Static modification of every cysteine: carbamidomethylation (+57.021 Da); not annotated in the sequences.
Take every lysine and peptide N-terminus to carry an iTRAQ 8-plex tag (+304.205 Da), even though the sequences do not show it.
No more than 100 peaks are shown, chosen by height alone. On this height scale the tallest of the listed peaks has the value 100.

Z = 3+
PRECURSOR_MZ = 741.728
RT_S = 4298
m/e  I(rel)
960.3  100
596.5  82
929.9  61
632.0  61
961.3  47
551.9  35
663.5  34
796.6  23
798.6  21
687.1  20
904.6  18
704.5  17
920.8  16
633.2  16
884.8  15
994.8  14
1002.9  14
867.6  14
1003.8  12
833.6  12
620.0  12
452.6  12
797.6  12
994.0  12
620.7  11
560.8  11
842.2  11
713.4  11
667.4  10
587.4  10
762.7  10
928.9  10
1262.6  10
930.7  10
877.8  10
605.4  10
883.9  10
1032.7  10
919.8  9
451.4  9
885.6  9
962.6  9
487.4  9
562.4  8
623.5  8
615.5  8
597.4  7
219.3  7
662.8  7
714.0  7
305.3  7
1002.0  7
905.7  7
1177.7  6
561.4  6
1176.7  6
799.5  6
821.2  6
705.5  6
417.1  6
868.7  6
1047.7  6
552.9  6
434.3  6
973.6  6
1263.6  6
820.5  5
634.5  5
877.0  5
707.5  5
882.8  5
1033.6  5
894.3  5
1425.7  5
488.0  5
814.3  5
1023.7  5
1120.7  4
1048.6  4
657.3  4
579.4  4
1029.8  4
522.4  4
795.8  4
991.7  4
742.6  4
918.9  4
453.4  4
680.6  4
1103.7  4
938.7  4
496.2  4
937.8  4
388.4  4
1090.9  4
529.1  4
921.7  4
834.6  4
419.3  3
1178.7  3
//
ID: NSVVEASEAAYKEAF
P(correct): 99%
Formula: C85[13C]14H155N23[15N]2O32; Calculated monoisotopic mass: 2222.1680 Da; Bond coverage: 13 of 14; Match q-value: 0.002; Source protein: 14-3-3 protein eta (Ywhah, P68511); Position in protein: 144-158; Stretches of unproven order: S2-V3
Marked peaks:
- 798.6: y4
- 1032.7: y6
- 1103.7: y7
- 419.3: b1
- 605.4: b3
- 704.5: b4
- 833.6: b5
- 904.6: b6
- 991.7: b7
- 1120.7: b8
- 560.8: b8++
- 596.5: b9++
- 1262.6: b10
- 632.0: b10++
- 1425.7: b11
- 713.4: b11++
- 929.9: b12++
- 994.0: b13++
- 1029.8: b14++
- 687.1: y10-H2O++
- 973.6: b7-H2O
- 487.4: b7-H2O++
- 551.9: b8-H2O++
- 920.8: b12-H2O++
- 587.4: b3-H2O or b9-H2O++
- 705.5: b4 isotope
- 799.5: y4 isotope
- 834.6: b5 isotope
- 905.7: b6 isotope
- 1033.6: y6 isotope
- 1263.6: b10 isotope

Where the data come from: Sample organism: Rattus rattus. Peptides were generated by digestion with trypsin. For these measurements the instrument was LTQ Orbitrap Velos and fragmentation was done by CID. MS2 resolution: low (0.5 m/z tolerance).